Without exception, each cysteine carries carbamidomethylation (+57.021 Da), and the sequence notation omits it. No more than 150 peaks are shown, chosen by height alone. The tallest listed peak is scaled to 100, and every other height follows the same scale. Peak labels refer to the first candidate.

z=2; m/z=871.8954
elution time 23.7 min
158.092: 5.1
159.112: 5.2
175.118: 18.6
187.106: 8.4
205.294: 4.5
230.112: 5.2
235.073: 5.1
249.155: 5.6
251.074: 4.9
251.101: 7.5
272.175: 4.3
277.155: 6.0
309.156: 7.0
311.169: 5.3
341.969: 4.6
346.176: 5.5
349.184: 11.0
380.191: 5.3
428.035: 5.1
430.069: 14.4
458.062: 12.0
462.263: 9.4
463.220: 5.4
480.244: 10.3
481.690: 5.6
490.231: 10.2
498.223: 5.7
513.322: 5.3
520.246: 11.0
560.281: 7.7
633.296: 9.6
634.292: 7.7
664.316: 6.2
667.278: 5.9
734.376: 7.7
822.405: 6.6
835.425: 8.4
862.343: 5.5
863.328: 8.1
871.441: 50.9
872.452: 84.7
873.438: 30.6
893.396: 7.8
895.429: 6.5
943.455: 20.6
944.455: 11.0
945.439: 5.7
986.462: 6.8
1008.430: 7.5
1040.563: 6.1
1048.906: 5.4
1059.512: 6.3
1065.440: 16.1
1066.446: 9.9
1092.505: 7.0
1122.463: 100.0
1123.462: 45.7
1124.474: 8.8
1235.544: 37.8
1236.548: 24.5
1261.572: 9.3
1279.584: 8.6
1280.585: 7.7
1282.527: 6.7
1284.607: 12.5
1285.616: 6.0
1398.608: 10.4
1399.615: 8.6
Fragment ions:
175.118 → y1
349.184 → y3
462.263 → y4
664.316 → y6
893.396 → y8
1008.430 → y9
1065.440 → y10
1122.463 → y11
1235.544 → y12
1398.608 → y13
158.092 → y1-NH3
490.231 → b5-H2O
251.101 → int(SY)
277.155 → int(YL)
1066.446 → y10+i
1123.462 → y11+i
1124.474 → y11+2i
1236.548 → y12+i
1399.615 → y13+i
Match: LGSSYLGGDDNSDLSSR - secure
Modified residues: none
Elemental formula: C70H111N21O31
Calculated monoisotopic mass: 1741.7755 Da
Bond coverage: 10 of 16
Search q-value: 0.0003
Protein match: Methyltransferase (LOC104216612, A0A1U7VRK9)
Neutral mass: 1741.776 Da

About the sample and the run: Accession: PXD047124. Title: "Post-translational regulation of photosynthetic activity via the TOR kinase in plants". This sample is of Nicotiana benthamiana origin. The study asks how TOR kinase regulates the chloroplast ppGpp synthase RSH3. Proteomic runs in Nicotiana benthamiana leaves test proximity labelling of proteins by TurboID-LST8 against a TurboID-YFP control (with or without co-expressed RSH3-GFP, 30 min or 2 h biotin). They also map phosphosites on immunoprecipitated RSH3 N-terminal region-GFP after TOR inhibition with AZD-8055 or a mock control. The sample: material: leaf; treatment: biotin labelling; time: 30 min; extract: streptavidin enrichment of biotinylated proteins. Digestion: trypsin. The measurements used Q Exactive as the mass spectrometer and HCD for fragmentation.